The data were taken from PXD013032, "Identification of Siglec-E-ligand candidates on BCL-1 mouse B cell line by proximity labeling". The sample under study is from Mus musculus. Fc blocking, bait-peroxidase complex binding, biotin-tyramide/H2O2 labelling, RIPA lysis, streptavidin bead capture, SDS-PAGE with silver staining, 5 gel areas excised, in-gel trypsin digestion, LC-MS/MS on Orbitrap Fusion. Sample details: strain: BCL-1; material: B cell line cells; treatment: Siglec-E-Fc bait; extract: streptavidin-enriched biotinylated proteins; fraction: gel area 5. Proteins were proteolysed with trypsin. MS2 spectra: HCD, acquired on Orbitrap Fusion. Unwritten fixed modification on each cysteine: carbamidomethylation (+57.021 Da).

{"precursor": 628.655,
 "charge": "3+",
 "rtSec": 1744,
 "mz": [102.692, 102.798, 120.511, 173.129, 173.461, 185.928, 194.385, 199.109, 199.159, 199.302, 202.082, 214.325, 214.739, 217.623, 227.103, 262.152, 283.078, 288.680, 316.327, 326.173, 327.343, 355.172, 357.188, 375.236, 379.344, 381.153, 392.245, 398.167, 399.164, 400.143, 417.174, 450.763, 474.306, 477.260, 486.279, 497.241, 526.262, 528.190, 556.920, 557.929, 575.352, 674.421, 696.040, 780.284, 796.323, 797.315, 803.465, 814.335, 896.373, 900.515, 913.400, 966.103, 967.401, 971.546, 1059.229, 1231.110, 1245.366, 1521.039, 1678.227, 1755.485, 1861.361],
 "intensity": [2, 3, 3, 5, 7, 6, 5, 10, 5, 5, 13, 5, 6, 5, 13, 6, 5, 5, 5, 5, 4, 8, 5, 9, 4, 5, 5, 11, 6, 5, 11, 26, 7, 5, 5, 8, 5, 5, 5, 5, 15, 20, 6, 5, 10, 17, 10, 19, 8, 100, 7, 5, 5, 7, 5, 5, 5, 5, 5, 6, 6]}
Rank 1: SNNTPDANVAPEVTVLSR
Match probability: 99%
PTMs: none; Formula: C78H130N24O30; Backbone bonds with an ion: 11 of 17; Measured neutral mass: 1882.943 Da; Order taken from the database: S1-N2, N3-T4, P5-N8, S17-R18
Marked peaks: 199.109 int. TP; 202.082 b2+; 227.103 int. PE; 262.152 y2+; 326.173 int. PEV; 375.236 y3+; 398.167 int. PDAN; 399.164 b4-H2O+; 400.143 b4-NH3+; 417.174 b4+; 450.763 y8++; 474.306 y4+; 486.279 y9++; 575.352 y5+; 674.421 y6+; 796.323 b8-H2O+; 797.315 b8-NH3+; 803.465 y7+; 814.335 b8+; 896.373 b9-NH3+; 900.515 y8+; 913.400 b9+; 971.546 y9+